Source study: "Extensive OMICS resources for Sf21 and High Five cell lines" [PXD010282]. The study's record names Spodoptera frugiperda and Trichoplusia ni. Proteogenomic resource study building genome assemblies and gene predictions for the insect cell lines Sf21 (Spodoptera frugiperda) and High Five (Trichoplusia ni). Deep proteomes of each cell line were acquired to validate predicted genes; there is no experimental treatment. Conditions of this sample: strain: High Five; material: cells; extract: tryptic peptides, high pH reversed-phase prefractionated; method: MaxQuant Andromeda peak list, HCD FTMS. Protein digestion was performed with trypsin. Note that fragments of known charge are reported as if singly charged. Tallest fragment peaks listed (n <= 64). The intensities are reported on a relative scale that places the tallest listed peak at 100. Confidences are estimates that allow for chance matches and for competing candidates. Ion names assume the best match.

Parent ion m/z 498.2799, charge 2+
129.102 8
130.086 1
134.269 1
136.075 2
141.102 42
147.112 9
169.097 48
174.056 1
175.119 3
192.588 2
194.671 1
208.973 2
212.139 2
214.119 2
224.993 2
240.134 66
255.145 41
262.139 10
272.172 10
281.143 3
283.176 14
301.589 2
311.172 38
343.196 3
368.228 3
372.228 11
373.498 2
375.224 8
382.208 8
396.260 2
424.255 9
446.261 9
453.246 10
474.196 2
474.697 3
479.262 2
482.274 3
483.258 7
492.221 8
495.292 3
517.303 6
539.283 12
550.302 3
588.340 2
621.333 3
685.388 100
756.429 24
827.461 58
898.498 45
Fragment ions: [(147.112, "y1"), (262.139, "y2"), (375.224, "y3"), (446.261, "y4"), (517.303, "y5"), (588.340, "y6"), (685.388, "y7"), (343.196, "y7 2+"), (756.429, "y8"), (827.461, "y9"), (898.498, "y10"), (169.097, "b2"), (240.134, "b3"), (311.172, "b4"), (479.262, "b6"), (550.302, "b7"), (621.333, "b8"), (129.102, "y1-H2O"), (130.086, "y1-NH3"), (141.102, "a2"), (212.139, "a3"), (283.176, "a4"), (214.119, "int. AAA"), (424.255, "int. PAAAL"), (539.283, "int. PAAALD")]
Candidate peptides:
* PAAAPAAALDK, probability 99%
Modified residues: none
Monoisotopic mass: 994.5447 Da
Matched intensity: 80%
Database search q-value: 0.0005
Protein: Uncharacterized abhydrolase domain-containing protein DDB_G0269086-like (LOC113499605, A0A7E5W617)
Location: 399-409
Neutral mass: 994.545 Da
Order not shown by the fragments: none